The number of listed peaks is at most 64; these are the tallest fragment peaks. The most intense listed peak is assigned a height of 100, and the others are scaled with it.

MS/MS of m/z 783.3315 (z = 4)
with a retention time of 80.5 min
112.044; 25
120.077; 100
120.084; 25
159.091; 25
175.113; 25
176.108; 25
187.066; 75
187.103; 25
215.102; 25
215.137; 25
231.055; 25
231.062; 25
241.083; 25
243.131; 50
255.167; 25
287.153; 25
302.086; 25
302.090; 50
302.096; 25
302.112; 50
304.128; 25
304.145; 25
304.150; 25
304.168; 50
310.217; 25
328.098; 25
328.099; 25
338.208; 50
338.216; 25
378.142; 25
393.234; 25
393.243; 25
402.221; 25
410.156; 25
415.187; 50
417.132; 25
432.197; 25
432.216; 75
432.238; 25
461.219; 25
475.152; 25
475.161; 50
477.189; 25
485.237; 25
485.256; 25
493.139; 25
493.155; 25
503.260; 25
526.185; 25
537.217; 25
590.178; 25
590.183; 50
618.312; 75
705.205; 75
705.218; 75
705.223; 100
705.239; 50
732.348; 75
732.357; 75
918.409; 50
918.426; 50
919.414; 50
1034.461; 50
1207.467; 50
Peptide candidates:
1) ELLM(+15.99)PDDM(+15.99)DDLVDADDFDDGENWQER, 0.90
Calculated monoisotopic mass: 3129.2339 Da
Explained intensity: 34%
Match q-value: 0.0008
Neutral mass: 3129.297 Da
Residues the ladder does not order: E1-L2, L3-M4, P5-D10, L11-D19, G20-E21, E25-R26
Assignments: 304.168 y2 +ER | 432.216 y3 +Q | 618.312 y4 +W | 732.348 y5 +N | 918.409 y7 +GE | 243.131 b2 +EL | 503.260 b4 +LM(+15.99) | 1207.467 b10 | 415.187 y3-NH3 | 338.208 b3-H2O | 485.237 b4-H2O | 215.137 a2 | 475.152 int. M(+15.99)PDD | 590.178 int. PDDM(+15.99)D | 705.205 int. PDDM(+15.99)DD | 120.084 imm(F) | 159.091 imm(W) | 919.414 y7 M+1

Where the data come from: Sample source (organism): Chlamydomonas reinhardtii. The peptides result from digestion with trypsin. Acquisition was done on TripleTOF 5600.